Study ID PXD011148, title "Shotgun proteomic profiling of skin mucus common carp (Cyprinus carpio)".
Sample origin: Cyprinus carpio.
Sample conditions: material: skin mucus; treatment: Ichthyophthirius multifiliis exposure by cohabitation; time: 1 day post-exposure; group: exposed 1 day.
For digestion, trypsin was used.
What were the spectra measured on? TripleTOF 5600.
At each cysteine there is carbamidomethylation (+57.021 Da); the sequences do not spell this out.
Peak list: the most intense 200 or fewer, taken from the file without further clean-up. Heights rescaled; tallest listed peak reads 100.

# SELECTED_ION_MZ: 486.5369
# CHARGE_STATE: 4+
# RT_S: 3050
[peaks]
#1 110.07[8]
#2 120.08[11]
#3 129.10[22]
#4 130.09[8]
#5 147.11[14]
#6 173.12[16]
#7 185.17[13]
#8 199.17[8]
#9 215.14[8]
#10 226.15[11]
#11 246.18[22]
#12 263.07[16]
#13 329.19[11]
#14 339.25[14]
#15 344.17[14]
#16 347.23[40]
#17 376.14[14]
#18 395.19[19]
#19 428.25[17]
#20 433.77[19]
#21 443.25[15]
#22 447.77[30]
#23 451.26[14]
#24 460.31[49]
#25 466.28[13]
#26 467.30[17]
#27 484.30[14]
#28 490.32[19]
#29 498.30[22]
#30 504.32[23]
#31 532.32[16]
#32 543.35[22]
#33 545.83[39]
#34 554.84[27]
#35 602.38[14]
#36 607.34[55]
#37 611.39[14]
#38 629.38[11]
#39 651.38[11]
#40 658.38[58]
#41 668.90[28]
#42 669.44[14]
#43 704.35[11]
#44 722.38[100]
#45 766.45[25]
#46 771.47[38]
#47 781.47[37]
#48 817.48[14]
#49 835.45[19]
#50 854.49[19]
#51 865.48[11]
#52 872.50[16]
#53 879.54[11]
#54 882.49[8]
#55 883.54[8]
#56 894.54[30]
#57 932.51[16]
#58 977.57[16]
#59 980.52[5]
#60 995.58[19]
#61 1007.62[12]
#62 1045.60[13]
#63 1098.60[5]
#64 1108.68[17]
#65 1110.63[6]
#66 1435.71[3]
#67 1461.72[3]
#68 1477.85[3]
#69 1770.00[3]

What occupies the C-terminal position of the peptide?
That is lysine (K).

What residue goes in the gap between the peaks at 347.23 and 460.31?
Between the peaks lies a gap of 113.08, matching leucine or isoleucine (L/I), for which the residue mass is 113.08.

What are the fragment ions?
147.11 y1 +K; 347.23 y3 +TV; 460.31 y4 +L; 607.34 y5 +M(+15.99); 722.38 y6 +D; 835.45 y7 +L; 226.15 b2 +KP; 467.30 b4 +LQ; 781.47 b7 +KGE; 894.54 b8 +I; 447.77 b8^2; 1007.62 b9 +L; 504.32 b9^2; 1108.68 b10 +T; 554.84 b10^2; 611.39 b11^2 +L; 668.90 b12^2 +D; 129.10 y1-18; 130.09 y1-17; 543.35 y5-64; 771.47 y7-64; 545.83 b10-18^2; 602.38 b11-18^2; 215.14 int LT; 443.25 int LTLD

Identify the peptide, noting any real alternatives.
* KPLQKGEILTLDM(+15.99)LTVK | confident

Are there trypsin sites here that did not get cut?
1, located after K5.

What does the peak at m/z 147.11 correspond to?
m/z 147.11 is due to y1, that is, the last residue (K), charge 1+.

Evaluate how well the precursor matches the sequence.
The m/z calculates to 486.5366, so the error is +0.6 ppm.

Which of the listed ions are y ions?
y1, y3, y4, y5, y6 and y7.